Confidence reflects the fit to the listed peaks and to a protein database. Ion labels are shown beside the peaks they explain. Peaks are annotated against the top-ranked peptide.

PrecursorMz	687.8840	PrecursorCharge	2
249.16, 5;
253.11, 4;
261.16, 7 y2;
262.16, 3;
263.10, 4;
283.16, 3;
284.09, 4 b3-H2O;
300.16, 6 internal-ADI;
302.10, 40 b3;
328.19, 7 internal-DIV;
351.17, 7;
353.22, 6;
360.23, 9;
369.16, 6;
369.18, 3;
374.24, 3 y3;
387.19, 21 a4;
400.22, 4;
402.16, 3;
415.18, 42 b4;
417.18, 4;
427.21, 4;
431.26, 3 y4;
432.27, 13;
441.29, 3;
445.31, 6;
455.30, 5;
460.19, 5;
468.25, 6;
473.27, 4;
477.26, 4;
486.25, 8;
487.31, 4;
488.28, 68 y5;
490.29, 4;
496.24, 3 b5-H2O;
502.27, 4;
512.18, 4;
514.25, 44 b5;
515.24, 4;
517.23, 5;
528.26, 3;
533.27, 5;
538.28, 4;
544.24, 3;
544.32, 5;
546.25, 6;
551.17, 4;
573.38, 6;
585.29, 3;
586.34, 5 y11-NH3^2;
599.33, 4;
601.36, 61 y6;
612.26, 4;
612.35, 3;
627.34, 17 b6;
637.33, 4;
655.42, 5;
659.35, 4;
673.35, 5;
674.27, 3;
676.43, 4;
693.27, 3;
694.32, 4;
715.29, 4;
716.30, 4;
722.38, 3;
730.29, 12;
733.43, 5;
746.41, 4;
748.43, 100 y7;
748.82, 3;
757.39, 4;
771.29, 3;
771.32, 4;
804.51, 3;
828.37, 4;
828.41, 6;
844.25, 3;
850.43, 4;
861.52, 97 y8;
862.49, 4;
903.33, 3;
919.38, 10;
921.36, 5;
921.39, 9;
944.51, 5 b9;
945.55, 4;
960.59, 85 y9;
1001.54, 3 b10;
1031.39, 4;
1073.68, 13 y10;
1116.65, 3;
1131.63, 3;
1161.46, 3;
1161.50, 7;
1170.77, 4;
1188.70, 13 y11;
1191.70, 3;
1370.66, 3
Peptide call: DADIVLFIGGLNK
Certainty: firm
Next best: none in contention
PTMs: none
Molecular formula: C63H103N15O19
Calculated monoisotopic mass: 1373.7555 Da
Precursor error: -1.5 ppm
Intensity explained: 65%
Neutral mass: 1373.753 Da
Order not shown by the fragments: D1-A2, N12-K13

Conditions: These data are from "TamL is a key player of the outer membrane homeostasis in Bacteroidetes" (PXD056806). Species sampled: Flavobacterium johnsoniae. Sample conditions: medium: CYE medium. The digesting enzyme was trypsin. MS used: timsTOF Pro.